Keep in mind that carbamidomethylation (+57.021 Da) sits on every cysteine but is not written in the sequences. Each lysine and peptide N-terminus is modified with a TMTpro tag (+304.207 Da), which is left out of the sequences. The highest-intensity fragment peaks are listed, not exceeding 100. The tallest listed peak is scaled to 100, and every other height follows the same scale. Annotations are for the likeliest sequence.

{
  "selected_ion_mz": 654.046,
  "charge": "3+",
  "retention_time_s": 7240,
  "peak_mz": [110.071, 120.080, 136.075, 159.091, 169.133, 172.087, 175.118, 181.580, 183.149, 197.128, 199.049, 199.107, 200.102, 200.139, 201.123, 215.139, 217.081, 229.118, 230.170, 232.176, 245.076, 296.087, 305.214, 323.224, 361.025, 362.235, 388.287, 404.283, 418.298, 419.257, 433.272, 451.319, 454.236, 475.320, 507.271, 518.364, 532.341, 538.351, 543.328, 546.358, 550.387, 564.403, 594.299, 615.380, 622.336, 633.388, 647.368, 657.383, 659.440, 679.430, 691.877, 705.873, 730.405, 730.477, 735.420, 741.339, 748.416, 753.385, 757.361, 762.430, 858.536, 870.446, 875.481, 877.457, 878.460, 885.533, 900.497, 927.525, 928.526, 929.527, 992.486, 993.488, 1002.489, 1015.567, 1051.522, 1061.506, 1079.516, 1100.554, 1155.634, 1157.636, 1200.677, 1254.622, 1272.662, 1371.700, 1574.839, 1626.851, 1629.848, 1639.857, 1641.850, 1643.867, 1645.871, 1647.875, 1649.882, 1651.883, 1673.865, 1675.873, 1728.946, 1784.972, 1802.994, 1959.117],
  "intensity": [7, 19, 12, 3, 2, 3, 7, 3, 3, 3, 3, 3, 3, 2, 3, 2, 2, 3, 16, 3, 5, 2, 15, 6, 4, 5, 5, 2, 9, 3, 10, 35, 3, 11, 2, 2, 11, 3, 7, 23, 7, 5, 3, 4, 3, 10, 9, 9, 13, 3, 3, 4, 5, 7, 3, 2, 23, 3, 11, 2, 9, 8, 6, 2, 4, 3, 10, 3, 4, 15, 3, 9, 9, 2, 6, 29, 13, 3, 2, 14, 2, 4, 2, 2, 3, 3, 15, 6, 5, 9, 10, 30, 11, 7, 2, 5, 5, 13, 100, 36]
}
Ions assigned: none made
Assignment: none found

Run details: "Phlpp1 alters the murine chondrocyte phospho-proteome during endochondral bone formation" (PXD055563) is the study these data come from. Biological source: Mus musculus. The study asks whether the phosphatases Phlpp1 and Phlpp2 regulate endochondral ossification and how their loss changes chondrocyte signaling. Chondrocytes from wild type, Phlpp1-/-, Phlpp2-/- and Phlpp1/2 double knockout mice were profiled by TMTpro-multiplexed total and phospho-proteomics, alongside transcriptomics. Recorded for this sample: material: chondrocytes; extract: total protein (unenriched); fraction: 06. Enzyme: trypsin. Instrument: Orbitrap Fusion Lumos.